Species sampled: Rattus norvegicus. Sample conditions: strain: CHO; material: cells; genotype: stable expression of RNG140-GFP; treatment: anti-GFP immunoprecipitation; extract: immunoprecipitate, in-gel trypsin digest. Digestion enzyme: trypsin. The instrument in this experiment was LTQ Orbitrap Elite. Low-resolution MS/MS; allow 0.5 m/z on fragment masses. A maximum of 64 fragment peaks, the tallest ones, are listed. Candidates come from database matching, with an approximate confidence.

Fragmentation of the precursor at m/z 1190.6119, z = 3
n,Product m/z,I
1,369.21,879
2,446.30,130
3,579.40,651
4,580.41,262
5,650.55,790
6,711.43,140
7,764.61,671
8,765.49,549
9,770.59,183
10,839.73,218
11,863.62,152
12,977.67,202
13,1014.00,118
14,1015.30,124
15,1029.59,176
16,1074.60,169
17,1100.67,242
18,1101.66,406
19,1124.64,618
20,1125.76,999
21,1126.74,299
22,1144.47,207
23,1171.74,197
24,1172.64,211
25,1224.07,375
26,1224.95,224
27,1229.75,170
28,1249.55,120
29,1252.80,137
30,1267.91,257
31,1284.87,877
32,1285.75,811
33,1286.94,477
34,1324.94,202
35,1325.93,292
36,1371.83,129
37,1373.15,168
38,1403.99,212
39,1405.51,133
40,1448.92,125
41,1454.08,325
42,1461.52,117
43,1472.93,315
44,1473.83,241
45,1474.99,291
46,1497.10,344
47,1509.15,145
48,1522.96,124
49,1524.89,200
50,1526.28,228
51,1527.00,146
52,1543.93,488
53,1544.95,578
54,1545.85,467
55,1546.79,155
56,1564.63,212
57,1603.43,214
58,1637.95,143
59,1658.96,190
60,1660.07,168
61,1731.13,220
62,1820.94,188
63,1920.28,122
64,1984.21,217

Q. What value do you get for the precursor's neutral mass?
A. Using (m/z − 1.00728) × 3, the mass is 3568.814 Da.

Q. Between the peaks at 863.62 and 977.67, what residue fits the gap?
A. They sit 114.05 apart, and that matches asparagine (N) (residue mass 114.04).

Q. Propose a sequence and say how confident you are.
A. GFQLPPASGSSAAISTAPFQAMQTVFNVNAPLPPR
P(correct): 0.99

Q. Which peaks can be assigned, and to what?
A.
369.21 y3 +PPR
579.40 y5 +PL
650.55 y6 +A
764.61 y7 +N
863.62 y8 +V
977.67 y9 +N
1124.64 y10 +F
1324.94 y12 +TV
1014.00 y18^2+
446.30 b4
711.43 b7 +PPA
1029.59 b11
1100.67 b12 +A
1171.74 b13 +A
1284.87 b14 +I
1371.83 b15 +S
1472.93 b16 +T
1543.93 b17 +A
1403.99 b28^2+
1544.95 b31^2+ +NAP
1637.95 y15-NH3
1267.91 b14-NH3
770.59 a8
1224.07 b25^2+ or y11
580.41 y5 isotope
1285.75 b14 isotope
1473.83 b16 isotope

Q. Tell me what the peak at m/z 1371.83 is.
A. That's b15 at m/z 1371.83, in other words the first 15 residues (GFQLPPASGSSAAIS), charge 1+.